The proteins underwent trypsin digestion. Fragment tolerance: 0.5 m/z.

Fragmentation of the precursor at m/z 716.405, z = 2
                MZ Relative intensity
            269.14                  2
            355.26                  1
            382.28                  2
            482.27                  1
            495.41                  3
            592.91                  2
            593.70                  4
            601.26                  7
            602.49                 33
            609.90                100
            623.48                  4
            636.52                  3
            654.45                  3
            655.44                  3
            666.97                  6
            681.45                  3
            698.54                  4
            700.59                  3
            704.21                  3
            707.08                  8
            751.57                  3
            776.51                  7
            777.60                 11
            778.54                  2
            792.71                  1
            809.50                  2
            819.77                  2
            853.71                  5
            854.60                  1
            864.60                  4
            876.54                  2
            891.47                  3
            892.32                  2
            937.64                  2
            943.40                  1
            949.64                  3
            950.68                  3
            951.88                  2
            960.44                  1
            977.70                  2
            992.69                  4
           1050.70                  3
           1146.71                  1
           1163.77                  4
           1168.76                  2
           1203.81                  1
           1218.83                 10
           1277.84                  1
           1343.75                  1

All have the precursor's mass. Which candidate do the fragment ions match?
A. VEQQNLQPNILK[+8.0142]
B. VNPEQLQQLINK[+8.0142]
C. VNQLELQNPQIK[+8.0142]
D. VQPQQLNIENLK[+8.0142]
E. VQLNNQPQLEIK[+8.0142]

VNPEQLQQLINK[+8.0142] (B).

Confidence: 99%
Identified fragments: [(609.90, "y10 2+"), (1218.83, "y10"), (666.97, "y11 2+"), (864.60, "y7"), (992.69, "y8"), (623.48, "y5"), (1163.77, "b10"), (751.57, "y6"), (681.45, "b6"), (1050.70, "b9"), (495.41, "y4"), (269.14, "y2"), (382.28, "y3"), (809.50, "b7"), (937.64, "b8"), (1146.71, "b10-NH3"), (1277.84, "b11")]